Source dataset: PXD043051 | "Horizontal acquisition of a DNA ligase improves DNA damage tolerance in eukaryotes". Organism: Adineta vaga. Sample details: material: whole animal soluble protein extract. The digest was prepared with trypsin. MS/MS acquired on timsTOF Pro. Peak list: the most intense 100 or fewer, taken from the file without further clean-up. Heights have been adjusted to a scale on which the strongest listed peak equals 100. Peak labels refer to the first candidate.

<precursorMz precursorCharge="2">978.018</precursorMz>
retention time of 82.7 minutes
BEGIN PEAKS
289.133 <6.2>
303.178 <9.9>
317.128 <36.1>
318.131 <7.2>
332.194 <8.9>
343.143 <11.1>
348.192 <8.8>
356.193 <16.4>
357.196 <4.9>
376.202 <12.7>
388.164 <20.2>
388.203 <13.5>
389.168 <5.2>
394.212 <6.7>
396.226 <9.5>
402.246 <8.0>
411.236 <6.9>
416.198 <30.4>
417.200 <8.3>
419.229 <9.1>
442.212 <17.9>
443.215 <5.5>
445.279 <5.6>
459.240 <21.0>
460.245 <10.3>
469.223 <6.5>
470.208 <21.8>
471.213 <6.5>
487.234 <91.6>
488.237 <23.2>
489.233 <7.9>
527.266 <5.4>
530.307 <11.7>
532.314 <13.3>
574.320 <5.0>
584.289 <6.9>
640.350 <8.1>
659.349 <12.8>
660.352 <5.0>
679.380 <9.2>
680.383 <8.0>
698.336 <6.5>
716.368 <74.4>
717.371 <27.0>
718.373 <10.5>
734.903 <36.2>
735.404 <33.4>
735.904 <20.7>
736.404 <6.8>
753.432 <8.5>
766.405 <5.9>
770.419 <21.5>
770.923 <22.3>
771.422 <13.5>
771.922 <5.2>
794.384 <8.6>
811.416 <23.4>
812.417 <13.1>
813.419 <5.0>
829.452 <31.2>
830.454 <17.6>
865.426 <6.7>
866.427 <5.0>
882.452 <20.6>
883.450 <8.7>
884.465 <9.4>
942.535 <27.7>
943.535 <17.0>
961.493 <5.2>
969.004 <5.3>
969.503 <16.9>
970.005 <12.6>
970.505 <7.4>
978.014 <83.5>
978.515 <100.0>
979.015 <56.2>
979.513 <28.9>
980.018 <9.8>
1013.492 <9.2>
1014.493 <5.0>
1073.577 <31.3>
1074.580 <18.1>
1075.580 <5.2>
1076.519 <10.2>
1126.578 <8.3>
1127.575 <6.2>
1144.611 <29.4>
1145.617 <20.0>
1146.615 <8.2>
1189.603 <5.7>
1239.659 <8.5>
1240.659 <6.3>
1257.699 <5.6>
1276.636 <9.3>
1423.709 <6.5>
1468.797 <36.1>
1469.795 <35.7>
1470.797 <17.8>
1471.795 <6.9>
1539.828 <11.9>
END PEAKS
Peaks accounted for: y3 +GAR (303.178); y4 +V (402.246); y5 +Q (530.307); y6 +E (659.349); y7 +G (716.368); y8 +I (829.452); y9 +L (942.535); y10 +M (1073.577); y11 +A (1144.611); y12 +L (1257.699); y14 +PN (1468.797); y14²⁺ (734.903); y15 +A (1539.828); y15²⁺ (770.419); b3 +MGQ (317.128); b4 +V (416.198); b5 +A (487.234); b6 +P (584.289); b7 +N (698.336); b8 +L (811.416); b9 +A (882.452); b10 +M (1013.492); b11 +L (1126.578); b12 +I (1239.659); b5-H2O (469.223); b5-NH3 (470.208); b8-NH3 (794.384); b9-NH3 (865.426); a3 (289.133); a4 (388.203); a5 (459.240); precursor-H2O²⁺ (969.004); precursor-NH3²⁺ (969.503); precursor²⁺ (978.014); internal GQVA (356.193); internal QVAP (396.226); internal PNLAM (527.266); internal PNLAML (640.350); b3 13C (318.131); internal GQVA 13C (357.196); b4 13C (417.200); a5 13C (460.245); b5-NH3 13C (471.213); b5 13C (488.237); y6 13C (660.352); y7 13C (717.371); y7 13C2 (718.373); y14²⁺ 13C (735.404); y14²⁺ 13C2 (735.904); y14²⁺ 13C3 (736.404); y15²⁺ 13C (770.923); y15²⁺ 13C2 (771.422); y15²⁺ 13C3 (771.922); b8 13C (812.417); b8 13C2 (813.419); y8 13C (830.454); b9-NH3 13C (866.427); b9 13C (883.450); y9 13C (943.535); precursor-NH3²⁺ 13C (970.005); precursor-NH3²⁺ 13C2 (970.505); precursor²⁺ 13C (978.515); precursor²⁺ 13C2 (979.015); precursor²⁺ 13C3 (979.513); b10 13C (1014.493); y10 13C (1074.580); y10 13C2 (1075.580); b11 13C (1127.575); y11 13C (1145.617); y11 13C2 (1146.615); b12 13C (1240.659); y14 13C (1469.795); y14 13C2 (1470.797); y14 13C3 (1471.795)
Suggested sequence: MGQVAPNLAMLIGEQVGAR, 99%
Mods: none | Chemical formula: C83H143N25O25S2 | Monoisotopic mass: 1954.0128 Da | Bond coverage: 14 of 18 | Measured neutral mass: 1954.021 Da